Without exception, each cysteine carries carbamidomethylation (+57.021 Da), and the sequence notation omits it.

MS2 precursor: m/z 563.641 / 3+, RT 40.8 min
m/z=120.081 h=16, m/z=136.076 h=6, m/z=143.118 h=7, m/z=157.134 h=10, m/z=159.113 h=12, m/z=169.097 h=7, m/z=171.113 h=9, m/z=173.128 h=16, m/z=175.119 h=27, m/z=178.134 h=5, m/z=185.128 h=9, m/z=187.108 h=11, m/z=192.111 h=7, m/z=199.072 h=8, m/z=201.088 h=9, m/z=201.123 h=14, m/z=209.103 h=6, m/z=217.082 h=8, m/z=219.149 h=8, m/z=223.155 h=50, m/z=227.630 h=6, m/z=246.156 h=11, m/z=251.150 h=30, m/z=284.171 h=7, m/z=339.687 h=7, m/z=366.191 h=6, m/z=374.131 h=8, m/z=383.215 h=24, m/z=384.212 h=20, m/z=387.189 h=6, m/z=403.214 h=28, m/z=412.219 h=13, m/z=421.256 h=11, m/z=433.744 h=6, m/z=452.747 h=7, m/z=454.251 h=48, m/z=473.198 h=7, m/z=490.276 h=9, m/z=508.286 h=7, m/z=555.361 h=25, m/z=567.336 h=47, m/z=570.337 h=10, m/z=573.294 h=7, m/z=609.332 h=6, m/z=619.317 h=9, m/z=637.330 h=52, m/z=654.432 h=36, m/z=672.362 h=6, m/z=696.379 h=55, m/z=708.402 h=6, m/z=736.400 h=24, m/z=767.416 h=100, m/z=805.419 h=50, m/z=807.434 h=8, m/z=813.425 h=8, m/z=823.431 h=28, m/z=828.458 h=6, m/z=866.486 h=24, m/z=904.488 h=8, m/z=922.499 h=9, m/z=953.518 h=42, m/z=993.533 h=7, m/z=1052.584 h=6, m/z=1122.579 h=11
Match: HIGLSEVSVAELAHAR
Confidence in the match: 99%
Modifications: none
Chemical formula: C73H121N23O23
Theoretical neutral mass: 1687.9006 Da
Explained intensity: 86%
Source protein: Oxidoreductase, NAD(P)-binding domain (FRAAL1839, Q0RPP1)
Residues: 171-186
Taxon: Frankia alni
Observed mass: 1687.901 Da
Order not shown by the fragments: H1-I2, G3-L4
Fragment annotation: 175.119 y1, 246.156 y2, 383.215 y3, 192.111 y3^2, 454.251 y4, 227.630 y4^2, 567.336 y5, 284.171 y5^2, 696.379 y6, 767.416 y7, 384.212 y7^2, 866.486 y8, 433.744 y8^2, 953.518 y9, 1052.584 y10, 251.150 b2, 421.256 b4, 508.286 b5, 637.330 b6, 736.400 b7, 823.431 b8, 412.219 b8^2, 922.499 b9, 993.533 b10, 1122.579 b11, 366.191 y3-17, 339.687 y6-18^2, 490.276 b5-18, 619.317 b6-18, 805.419 b8-18, 403.214 b8-18^2, 904.488 b9-18, 452.747 b9-18^2, 609.332 b12-18^2, 223.155 a2, 708.402 a7, 143.118 int IG-28, 157.134 int LA-28, 159.113 int VS-28, 169.097 int VS-18, 171.113 int IG, 173.128 int LS-28, 185.128 int LA, 187.108 int VS, 199.072 int SE-18, 201.088 int AE, 201.123 int LS, 209.103 int AH, 217.082 int SE, 387.189 int GLSE

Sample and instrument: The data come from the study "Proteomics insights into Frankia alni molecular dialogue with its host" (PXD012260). The analysed material came from Frankia alni ACN14a. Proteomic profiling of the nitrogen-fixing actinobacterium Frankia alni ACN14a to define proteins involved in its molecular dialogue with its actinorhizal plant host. Sample conditions: strain: ACN14a. Digestion enzyme: trypsin. Tandem mass spectra were obtained on Q Exactive.